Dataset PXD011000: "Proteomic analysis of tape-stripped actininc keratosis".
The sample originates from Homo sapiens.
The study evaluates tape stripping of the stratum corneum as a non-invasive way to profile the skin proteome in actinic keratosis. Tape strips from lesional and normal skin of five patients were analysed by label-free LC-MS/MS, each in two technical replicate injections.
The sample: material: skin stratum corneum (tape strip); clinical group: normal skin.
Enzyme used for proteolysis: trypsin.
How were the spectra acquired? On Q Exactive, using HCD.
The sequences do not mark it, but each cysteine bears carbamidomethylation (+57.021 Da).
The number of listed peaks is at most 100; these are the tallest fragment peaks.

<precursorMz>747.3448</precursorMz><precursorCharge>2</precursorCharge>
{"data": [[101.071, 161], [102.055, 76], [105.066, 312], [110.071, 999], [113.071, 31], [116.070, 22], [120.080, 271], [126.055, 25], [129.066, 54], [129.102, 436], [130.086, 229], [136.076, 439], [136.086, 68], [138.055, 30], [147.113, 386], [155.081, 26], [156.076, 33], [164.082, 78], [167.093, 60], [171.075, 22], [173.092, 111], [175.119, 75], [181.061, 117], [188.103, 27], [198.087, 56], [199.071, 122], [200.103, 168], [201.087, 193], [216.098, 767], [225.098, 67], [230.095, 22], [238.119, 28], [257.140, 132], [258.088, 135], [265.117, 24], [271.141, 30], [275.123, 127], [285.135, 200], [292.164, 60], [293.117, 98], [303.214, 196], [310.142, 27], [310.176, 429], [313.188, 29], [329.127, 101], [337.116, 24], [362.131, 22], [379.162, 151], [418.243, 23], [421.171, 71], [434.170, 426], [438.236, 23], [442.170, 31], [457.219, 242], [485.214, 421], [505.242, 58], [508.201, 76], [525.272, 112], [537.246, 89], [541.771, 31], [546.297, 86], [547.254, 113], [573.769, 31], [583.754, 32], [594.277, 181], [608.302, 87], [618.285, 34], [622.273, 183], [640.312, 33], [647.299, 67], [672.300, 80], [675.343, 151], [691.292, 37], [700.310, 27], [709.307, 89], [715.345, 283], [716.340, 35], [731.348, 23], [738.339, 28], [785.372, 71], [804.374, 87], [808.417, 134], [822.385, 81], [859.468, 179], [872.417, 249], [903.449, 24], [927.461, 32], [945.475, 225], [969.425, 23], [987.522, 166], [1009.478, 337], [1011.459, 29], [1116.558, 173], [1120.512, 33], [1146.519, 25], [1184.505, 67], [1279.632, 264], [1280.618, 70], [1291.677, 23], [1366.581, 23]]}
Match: AEFHHSIM(ox)SQYK - high
Modified residues: oxidation on M8 | Mass error: -1.2 ppm | Explained intensity: 67% | Bonds covered: 10 of 11 | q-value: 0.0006 | Protein: Desmoglein-1 (DSG1, Q02413) | Location: 355-366 | Organism: Homo sapiens | Observed mass: 1492.675 Da | Residues the ladder does not order: A1-E2
Marked peaks: 101.07 (imm. Q), 102.06 (imm. E), 110.07 (imm. H), 120.08 (imm. F), 129.10 (y1-H2O), 130.09 (y1-NH3), 136.08 (imm. Y), 147.11 (y1), 173.09 (a2), 188.10 (int SQ-CO), 198.09 (int SQ-H2O), 201.09 (b2), 216.10 (int SQ), 225.10 (int HS), 257.14 (int FH-CO), 275.12 (int HH), 285.14 (int FH), 292.16 (y2-H2O), 310.18 (y2), 379.16 (int SQY), 438.24 (y3), 457.22 (a4), 485.21 (b4), 505.24 (y8 2+), 525.27 (y4), 541.77 (y9-CH4SO 2+), 573.77 (y9 2+), 583.75 (b10-H2O 2+), 594.28 (a5), 608.30 (y5-CH4SO), 622.27 (b5), 647.30 (y10 2+), 672.30 (y5), 691.29 (b6-H2O), 709.31 (b6), 715.35 (p-CH4SO 2+), 738.34 (p-H2O 2+), 785.37 (y6), 804.37 (b7-H2O), 808.42 (y7-CH4SO), 822.39 (b7), 872.42 (y7), 945.48 (y8-CH4SO), 969.43 (b8), 1009.48 (y8), 1120.51 (b10-CH4SO), 1146.52 (y9), 1184.51 (b10)